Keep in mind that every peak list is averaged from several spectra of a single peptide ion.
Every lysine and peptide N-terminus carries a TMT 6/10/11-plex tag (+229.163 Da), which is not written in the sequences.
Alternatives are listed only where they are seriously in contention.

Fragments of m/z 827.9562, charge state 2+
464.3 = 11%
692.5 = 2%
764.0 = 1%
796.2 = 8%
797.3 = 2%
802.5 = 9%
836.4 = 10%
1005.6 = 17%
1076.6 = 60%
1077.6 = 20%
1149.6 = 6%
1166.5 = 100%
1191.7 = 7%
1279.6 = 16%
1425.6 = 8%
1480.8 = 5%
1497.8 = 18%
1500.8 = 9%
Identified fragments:
- 1166.5: b9
- 1076.6: y8
- 1077.6: y8 M+1
- 1005.6: y7
- 1279.6: b10
- 464.3: b2
- 836.4: b6
- 802.5: y5-NH3
- 1191.7: y9
- 1149.6: b9-NH3
Peptide candidates:
  FSDASVQSDIK, probability 0.99
Modifications: only the fixed ones | Formula: C67[13C]8H121N15[15N]2O24 | Monoisotopic mass: 1653.8979 Da | Bond coverage: 6 of 10 | Residues whose order the peaks leave open: F1-S2, S5-V6, Q7-D9

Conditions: The analysed material came from Zea mays. Note that fragmentation was by CID. MS2 resolution: low (0.5 m/z tolerance).